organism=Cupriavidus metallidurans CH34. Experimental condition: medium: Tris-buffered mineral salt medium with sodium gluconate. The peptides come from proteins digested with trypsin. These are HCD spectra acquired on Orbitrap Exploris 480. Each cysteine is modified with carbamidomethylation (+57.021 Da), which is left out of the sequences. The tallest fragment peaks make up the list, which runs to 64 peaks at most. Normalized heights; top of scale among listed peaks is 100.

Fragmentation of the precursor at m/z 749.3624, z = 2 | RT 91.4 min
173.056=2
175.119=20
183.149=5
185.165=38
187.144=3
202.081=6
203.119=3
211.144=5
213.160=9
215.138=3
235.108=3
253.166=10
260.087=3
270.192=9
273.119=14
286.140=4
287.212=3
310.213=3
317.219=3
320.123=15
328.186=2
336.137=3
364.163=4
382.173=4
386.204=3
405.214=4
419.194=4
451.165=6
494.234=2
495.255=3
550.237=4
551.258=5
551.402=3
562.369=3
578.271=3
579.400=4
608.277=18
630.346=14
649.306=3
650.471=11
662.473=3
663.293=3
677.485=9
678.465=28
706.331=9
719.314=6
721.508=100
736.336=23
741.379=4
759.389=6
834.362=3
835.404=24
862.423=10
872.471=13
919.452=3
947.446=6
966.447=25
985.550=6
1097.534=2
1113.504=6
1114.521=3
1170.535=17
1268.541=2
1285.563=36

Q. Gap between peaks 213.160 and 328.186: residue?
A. A residue mass of 115.027, that of asparagine (N) with deamidation, matches the observed gap of 115.026.

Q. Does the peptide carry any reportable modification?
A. Yes. Modification(s): deamidation on N3.

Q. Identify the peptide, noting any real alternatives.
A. VIN(+0.98)GFMVQGGGFDR
Reliability: 99%

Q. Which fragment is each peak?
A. {"a2": 185.165, "y12": 1285.563, "y9": 966.447, "y8": 835.404, "y7": 736.336, "y1": 175.119, "y6": 608.277, "y11": 1170.535, "int N(+0.98)GF": 320.123, "y2-NH3": 273.119, "b2": 213.160, "y7-NH3": 719.314, "y10": 1113.504, "int N(+0.98)GFM": 451.165, "y5": 551.258, "int IN(+0.98)G": 286.140, "int GFM": 336.137, "y4": 494.234, "y12-NH3": 1268.541, "int N(+0.98)G": 173.056, "b3": 328.186}

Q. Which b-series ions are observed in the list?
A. b2 and b3.